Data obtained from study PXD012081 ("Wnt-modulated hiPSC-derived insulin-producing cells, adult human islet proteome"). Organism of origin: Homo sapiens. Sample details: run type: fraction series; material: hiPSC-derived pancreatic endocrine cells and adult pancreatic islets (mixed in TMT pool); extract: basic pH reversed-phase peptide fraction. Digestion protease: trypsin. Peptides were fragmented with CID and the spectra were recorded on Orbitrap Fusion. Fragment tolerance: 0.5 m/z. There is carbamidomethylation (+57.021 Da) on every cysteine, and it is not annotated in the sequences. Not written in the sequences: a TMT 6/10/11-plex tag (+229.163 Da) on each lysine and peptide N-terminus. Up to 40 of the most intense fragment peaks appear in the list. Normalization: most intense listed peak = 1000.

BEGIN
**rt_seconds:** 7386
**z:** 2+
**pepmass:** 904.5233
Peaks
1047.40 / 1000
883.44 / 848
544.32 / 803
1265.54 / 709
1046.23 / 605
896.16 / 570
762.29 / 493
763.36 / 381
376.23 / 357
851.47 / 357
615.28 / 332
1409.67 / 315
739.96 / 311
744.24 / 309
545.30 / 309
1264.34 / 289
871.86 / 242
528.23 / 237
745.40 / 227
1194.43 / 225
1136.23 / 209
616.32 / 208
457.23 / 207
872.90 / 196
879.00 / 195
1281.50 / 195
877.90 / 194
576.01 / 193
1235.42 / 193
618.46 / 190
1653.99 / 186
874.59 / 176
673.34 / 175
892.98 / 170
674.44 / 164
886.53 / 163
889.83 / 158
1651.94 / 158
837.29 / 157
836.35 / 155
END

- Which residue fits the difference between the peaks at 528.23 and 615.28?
  Gap of 87.05 observed, consistent with residue mass 87.03 for serine (S).

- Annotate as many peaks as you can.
  376.23 = y1; 457.23 = b3; 528.23 = b4; 544.32 = y3; 545.30 = y3 iso1; 615.28 = b5; 673.34 = y4; 744.24 = b6-18; 762.29 = b6; 836.35 = y5

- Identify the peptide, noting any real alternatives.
  AVGASFPLYEPAK, high

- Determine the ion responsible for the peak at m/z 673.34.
  m/z 673.34 is due to y4, that is, the last 4 residues (EPAK), charge 1+.

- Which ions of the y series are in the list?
  y1, y3, y4 and y5.